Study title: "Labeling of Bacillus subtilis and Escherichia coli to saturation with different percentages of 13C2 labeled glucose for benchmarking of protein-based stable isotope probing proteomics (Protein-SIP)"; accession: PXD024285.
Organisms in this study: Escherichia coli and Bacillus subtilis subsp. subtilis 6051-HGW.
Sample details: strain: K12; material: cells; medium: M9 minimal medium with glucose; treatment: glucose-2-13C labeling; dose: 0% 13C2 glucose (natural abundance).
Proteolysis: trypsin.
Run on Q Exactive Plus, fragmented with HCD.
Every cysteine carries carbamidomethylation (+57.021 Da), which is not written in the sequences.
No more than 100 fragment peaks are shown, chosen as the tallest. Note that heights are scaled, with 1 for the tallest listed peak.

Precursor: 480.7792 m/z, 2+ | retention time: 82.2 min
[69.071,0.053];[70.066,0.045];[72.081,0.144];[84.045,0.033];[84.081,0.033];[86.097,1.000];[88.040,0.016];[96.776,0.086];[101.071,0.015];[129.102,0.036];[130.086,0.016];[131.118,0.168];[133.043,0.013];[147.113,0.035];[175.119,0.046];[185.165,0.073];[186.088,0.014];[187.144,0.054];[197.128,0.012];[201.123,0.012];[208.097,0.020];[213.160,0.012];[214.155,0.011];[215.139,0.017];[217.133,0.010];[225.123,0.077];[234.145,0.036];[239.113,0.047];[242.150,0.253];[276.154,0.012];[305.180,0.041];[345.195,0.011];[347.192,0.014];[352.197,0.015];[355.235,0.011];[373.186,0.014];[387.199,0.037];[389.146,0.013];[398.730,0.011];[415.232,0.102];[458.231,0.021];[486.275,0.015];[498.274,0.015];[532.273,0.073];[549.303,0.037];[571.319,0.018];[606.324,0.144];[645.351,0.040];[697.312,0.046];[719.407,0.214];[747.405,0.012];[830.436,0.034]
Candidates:
1) IQLGPFASK (confidence 0.99)
PTMs: none
Theoretical neutral mass: 959.5440 Da
Mass error: -0.2 ppm
Labelled peaks:
86.097  immonium L/I
242.150  b2
719.407  y7
606.324  y6
415.232  y8-H2O²⁺
225.123  b2-NH3
532.273  y5-NH3
70.066  immonium P
305.180  y3
549.303  y5
234.145  y2
129.102  y1-H2O
147.113  y1
830.436  y8-NH3
84.045  immonium Q-NH3
84.081  immonium K-NH3
130.086  y1-NH3
101.071  immonium Q
373.186  internal GPFA
214.155  a2
355.235  b3